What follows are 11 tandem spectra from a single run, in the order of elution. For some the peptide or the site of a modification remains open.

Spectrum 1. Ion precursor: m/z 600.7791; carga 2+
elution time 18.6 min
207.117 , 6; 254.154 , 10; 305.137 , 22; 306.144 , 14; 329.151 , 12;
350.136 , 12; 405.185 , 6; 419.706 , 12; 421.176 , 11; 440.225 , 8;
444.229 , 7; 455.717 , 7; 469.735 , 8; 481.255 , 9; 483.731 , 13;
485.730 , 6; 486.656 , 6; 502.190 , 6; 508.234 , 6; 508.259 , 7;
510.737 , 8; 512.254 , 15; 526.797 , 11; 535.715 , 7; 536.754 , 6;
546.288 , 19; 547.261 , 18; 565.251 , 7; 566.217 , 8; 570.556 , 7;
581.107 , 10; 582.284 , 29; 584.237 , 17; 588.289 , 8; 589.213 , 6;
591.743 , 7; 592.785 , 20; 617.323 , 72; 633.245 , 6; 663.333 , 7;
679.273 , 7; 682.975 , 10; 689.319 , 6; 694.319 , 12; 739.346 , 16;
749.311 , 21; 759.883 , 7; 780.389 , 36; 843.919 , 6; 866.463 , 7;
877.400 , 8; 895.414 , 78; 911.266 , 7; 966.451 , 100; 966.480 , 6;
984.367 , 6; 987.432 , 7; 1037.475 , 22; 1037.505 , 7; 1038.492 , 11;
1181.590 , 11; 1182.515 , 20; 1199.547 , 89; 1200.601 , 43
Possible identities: no confident match
Observed mass: 1199.544 Da

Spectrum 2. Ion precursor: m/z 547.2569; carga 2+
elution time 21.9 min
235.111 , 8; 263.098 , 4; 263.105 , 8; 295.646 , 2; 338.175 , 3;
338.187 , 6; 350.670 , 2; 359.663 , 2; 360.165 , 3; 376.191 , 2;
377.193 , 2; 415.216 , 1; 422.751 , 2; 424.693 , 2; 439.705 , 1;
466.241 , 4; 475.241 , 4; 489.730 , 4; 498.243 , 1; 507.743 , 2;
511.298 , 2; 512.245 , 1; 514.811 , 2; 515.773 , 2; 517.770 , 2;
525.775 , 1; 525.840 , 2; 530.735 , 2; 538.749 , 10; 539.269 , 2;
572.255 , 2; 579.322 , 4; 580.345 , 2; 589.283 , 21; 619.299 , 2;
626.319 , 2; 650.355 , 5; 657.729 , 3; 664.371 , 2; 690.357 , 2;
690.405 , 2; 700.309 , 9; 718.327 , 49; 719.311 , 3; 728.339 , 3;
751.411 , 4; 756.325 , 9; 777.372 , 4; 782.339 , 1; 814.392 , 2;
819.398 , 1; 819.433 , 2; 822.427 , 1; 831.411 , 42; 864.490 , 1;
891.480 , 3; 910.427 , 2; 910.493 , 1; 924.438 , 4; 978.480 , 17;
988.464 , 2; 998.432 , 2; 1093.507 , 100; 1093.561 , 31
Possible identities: no peptide assigned
Observed mass: 1092.499 Da

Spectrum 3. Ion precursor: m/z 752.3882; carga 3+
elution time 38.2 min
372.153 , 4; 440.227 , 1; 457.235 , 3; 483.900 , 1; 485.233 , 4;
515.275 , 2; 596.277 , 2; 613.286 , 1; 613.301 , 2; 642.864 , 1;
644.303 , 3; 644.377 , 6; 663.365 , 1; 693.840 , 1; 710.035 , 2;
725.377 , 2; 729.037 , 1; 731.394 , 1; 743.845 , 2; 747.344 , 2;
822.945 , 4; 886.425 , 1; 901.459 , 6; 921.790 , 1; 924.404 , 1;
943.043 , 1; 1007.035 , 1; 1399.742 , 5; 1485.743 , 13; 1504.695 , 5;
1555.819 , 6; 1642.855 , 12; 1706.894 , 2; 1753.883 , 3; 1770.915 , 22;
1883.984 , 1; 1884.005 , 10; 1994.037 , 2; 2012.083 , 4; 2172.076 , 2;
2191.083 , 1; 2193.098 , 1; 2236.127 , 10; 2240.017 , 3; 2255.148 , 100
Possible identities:
- NQELQEVQGNVM(+15.99)KHIKESK	uncertain
Observed mass: 2254.143 Da
Annotated peaks:
372.153	b3
485.233	b4
596.277	b5-NH3
613.301	b5
1007.035	y17++
1642.855	y14
1753.883	y15-NH3
1770.915	y15
1884.005	y16
2255.148	prec

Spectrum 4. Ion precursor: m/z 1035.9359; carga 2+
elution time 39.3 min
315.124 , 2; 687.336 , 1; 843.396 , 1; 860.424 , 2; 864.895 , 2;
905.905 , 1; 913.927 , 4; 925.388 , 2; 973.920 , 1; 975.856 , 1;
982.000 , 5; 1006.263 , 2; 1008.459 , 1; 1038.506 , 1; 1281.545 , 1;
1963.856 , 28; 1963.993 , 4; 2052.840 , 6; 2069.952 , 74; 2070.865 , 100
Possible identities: no confident match
Observed mass: 2069.857 Da

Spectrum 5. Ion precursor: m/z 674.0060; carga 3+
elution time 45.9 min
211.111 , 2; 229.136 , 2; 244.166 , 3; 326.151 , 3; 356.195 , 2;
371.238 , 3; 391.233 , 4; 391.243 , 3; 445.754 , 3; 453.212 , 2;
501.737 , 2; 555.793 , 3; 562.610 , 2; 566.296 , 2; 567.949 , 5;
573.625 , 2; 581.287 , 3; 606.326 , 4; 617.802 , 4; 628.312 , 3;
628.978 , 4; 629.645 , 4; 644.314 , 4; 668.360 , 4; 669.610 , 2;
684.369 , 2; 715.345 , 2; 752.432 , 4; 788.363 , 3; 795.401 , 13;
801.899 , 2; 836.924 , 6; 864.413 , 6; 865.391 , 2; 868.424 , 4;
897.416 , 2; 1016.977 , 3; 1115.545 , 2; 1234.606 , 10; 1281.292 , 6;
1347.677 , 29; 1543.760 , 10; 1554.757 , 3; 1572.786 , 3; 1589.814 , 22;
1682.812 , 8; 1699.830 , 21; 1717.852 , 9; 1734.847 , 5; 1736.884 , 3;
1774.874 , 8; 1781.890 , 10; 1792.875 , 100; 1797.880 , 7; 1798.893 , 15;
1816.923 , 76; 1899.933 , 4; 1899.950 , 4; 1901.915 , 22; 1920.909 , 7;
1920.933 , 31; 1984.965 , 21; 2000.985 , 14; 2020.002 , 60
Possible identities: unknown
Observed mass: 2018.996 Da

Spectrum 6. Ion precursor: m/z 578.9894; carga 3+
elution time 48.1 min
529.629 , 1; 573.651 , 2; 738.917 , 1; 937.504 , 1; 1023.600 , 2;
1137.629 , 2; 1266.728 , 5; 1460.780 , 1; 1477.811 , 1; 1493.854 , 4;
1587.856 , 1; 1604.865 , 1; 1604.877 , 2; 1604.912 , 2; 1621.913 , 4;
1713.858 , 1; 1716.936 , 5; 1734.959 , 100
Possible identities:
- (+42.01)-AQNLKDLAGRLPSGPR	uncertain
Observed mass: 1733.946 Da
Annotated peaks:
738.917	y14-NH3++
1023.600	y10
1266.728	y12
1493.854	y14
1604.877	y15-NH3
1621.913	y15
1734.959	prec

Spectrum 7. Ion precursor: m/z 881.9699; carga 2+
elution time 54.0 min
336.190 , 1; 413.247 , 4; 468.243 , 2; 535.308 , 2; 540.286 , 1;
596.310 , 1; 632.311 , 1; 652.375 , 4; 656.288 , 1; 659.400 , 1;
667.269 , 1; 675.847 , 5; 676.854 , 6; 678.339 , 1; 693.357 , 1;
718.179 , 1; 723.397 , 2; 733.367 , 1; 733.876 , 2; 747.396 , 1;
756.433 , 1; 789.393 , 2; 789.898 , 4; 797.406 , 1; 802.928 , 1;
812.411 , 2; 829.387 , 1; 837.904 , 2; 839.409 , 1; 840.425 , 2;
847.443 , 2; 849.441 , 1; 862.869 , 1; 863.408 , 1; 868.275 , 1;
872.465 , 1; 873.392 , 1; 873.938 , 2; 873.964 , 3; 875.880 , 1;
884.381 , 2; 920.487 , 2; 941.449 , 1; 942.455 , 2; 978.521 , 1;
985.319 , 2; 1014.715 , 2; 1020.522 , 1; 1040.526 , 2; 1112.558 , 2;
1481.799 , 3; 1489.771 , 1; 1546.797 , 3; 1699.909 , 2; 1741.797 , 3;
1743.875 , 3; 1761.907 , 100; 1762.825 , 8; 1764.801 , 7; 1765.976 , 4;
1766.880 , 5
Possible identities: none found
Observed mass: 1761.925 Da

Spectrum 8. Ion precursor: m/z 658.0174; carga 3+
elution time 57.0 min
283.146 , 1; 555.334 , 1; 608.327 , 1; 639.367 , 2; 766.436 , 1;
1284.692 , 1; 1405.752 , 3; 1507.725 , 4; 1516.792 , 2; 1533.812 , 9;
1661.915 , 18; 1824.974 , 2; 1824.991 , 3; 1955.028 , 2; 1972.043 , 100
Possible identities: no peptide assigned
Observed mass: 1971.030 Da

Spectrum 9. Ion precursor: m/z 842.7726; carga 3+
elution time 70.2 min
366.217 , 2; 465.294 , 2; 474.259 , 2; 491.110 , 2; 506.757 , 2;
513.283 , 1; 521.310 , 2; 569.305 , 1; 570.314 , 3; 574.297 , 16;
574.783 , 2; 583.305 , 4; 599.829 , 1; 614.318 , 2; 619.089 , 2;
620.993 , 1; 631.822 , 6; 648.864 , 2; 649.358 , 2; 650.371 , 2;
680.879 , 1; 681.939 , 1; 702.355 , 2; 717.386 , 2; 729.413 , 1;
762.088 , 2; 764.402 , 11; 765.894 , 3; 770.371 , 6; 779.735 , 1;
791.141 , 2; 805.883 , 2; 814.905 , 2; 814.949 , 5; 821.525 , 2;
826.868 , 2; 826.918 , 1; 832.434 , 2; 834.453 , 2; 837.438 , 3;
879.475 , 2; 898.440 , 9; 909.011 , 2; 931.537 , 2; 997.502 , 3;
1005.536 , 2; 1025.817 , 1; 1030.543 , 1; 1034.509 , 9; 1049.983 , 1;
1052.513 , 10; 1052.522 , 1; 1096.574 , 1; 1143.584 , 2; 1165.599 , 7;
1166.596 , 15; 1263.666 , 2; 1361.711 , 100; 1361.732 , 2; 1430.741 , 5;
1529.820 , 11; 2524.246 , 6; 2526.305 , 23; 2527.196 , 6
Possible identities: no peptide assigned
Observed mass: 2525.296 Da

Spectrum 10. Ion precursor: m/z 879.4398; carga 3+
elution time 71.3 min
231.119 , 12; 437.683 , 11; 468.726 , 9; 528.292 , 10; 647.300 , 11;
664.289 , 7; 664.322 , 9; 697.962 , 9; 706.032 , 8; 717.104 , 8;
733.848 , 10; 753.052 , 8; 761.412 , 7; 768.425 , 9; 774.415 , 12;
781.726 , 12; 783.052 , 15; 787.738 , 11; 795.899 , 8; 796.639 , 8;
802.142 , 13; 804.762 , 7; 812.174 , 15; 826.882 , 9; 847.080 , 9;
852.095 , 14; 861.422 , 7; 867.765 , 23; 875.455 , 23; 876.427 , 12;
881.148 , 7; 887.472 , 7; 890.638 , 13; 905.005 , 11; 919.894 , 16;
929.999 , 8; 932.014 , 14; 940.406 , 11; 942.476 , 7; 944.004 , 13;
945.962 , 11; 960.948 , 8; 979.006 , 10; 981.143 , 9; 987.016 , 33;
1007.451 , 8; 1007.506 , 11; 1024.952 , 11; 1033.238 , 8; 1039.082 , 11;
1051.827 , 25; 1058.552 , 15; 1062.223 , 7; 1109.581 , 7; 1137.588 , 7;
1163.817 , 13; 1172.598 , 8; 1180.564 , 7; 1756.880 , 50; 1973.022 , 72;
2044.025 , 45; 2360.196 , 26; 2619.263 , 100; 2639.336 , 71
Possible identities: no confident match
Observed mass: 2635.298 Da

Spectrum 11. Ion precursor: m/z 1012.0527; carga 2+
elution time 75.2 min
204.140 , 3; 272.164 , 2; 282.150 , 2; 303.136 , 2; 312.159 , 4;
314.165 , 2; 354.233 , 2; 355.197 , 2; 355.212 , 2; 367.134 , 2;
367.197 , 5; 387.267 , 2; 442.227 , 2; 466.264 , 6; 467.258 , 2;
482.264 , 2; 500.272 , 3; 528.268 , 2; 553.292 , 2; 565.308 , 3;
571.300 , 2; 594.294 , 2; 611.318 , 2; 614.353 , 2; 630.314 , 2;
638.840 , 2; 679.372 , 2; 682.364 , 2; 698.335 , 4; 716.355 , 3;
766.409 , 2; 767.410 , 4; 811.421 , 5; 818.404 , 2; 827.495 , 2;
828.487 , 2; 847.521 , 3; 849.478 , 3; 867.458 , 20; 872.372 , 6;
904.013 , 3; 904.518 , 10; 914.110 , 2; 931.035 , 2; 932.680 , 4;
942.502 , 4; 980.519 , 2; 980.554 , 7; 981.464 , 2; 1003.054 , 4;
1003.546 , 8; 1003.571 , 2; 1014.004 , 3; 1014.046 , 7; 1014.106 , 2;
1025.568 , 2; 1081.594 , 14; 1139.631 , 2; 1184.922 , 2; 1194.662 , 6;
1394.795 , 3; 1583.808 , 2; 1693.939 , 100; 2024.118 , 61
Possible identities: no reliable match
Observed mass: 2022.091 Da

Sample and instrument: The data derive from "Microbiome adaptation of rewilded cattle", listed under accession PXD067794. The sample originates from Bos taurus. Sample conditions: material: feces; setting: rewilded free-ranging herd, forest and coastal foraging; extract: microbial cell protein, in-gel tryptic digest. Proteins were proteolysed with trypsin. Recorded on timsTOF Pro.